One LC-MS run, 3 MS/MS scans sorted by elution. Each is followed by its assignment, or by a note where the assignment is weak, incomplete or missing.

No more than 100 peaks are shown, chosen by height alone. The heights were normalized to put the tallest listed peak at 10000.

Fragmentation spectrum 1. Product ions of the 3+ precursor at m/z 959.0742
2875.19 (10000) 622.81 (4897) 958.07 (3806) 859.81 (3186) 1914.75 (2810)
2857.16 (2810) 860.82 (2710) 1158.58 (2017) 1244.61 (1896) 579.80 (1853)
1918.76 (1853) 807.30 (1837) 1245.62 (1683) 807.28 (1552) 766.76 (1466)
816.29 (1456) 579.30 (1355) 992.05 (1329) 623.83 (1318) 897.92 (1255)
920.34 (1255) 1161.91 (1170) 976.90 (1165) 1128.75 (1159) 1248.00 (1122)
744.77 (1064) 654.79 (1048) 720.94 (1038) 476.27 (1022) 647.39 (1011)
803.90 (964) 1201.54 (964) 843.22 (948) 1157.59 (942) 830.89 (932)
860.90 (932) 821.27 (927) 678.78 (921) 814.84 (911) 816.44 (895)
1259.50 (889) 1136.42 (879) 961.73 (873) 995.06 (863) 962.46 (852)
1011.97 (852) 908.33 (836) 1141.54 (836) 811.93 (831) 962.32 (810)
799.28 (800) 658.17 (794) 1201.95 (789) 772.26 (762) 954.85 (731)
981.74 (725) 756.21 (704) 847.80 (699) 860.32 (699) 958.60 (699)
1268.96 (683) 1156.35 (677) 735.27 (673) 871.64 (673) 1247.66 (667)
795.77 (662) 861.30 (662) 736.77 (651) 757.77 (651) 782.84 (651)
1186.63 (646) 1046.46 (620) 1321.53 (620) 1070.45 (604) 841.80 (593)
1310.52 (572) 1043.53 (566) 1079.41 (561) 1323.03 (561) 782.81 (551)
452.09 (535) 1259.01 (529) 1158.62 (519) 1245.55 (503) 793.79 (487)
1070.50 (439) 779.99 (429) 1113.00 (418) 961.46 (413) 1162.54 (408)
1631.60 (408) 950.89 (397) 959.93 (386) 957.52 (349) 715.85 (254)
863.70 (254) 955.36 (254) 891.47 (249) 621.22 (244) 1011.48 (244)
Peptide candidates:
#1 DSGQWHY(ph)FDDNSVSPVNENQIESK (0.90)
Mods: phosphorylation on Y7; Bonds covered: 10 of 23; Taxon: Homo sapiens; Observed mass: 2874.201 Da
Annotated peaks: [(2875.19, "precursor"), (622.81, "y11 2+"), (859.81, "b14 2+"), (1914.75, "b16"), (1244.61, "y11"), (579.80, "y10 2+ M+1"), (1245.62, "y11 M+1"), (807.28, "b13-H2O 2+"), (766.76, "b12 2+"), (816.29, "b13 2+"), (579.30, "y10 2+"), (476.27, "y4"), (1157.59, "y10"), (1136.42, "b19 2+"), (908.33, "b15 2+"), (757.77, "b12-H2O 2+"), (1321.53, "b22 2+"), (1079.41, "b18 2+"), (961.46, "y8"), (1631.60, "b13"), (715.85, "y13 2+")]

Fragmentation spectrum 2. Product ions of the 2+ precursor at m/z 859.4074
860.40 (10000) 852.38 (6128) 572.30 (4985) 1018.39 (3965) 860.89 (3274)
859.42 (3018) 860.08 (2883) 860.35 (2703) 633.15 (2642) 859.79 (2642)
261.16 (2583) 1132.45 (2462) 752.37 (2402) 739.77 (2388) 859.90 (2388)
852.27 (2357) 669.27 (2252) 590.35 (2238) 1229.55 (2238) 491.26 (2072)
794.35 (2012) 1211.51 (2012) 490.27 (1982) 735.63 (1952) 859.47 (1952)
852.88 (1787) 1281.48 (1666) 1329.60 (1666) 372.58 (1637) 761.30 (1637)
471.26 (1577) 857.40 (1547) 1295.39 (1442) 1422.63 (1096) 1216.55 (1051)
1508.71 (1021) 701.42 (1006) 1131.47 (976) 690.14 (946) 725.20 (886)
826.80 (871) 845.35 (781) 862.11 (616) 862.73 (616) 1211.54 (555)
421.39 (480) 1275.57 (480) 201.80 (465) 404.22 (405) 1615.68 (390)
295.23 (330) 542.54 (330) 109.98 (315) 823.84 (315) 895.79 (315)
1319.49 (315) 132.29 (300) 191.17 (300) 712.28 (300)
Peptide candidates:
#1 LTLDESY(ph)DLVVENK (0.75)
#2 LTLDES(ph)YDLVVENK (0.15)
Taxon: Homo sapiens; Observed mass: 1716.800 Da
Annotated peaks, assuming the first: [(572.30, "b5"), (859.42, "precursor 2+"), (261.16, "y2"), (1229.55, "b10"), (794.35, "y13-NH3 2+"), (471.26, "y4-H2O"), (1211.54, "b10-H2O"), (1275.57, "y10")]

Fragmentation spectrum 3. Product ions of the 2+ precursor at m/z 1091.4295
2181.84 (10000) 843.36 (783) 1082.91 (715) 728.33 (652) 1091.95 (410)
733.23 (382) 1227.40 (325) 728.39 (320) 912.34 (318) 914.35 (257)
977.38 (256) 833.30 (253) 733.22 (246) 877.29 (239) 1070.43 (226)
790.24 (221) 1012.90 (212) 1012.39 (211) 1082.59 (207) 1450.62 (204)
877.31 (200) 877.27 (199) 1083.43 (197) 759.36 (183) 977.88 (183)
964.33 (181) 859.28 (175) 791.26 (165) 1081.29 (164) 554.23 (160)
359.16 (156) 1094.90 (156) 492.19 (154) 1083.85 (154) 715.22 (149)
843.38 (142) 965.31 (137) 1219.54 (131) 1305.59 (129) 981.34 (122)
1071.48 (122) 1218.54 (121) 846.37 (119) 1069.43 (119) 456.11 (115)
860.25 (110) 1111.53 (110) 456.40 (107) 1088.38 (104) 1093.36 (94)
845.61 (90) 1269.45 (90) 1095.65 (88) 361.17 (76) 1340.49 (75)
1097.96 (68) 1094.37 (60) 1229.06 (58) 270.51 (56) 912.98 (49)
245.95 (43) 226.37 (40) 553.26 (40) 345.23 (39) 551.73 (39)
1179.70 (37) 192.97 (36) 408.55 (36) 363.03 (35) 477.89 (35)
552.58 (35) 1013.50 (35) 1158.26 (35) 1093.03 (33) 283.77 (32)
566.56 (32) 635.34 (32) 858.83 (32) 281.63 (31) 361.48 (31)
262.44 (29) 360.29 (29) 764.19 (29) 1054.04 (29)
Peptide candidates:
#1 SAAEMY(ph)GSSFDLDYDFQR (0.99)
Mods: phosphorylation on Y6; Bonds covered: 9 of 17; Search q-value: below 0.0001; Taxon: Homo sapiens; Observed mass: 2180.844 Da
Annotated peaks: [(2181.84, "precursor"), (843.36, "y6"), (1082.91, "precursor-NH3 2+"), (728.33, "y5"), (733.23, "b6"), (912.34, "y14 2+"), (877.29, "b8"), (790.24, "b7"), (1012.90, "y16 2+ M+1"), (1012.39, "y16 2+"), (859.28, "b8-H2O"), (554.23, "int(YDFQ)"), (359.16, "b4"), (715.22, "b6-H2O"), (1219.54, "y9 M+1"), (1305.59, "y10"), (1071.48, "y8"), (1218.54, "y9"), (1093.36, "b10-H2O"), (1094.37, "b10-H2O M+1")]

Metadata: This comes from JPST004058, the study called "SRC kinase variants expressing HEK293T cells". Biological source: Homo sapiens. Conditions of this sample: strain: HEK293T; material: cell lysate; extract: TiO2 phosphopeptide enrichment. Digestion of the proteins employed trypsin.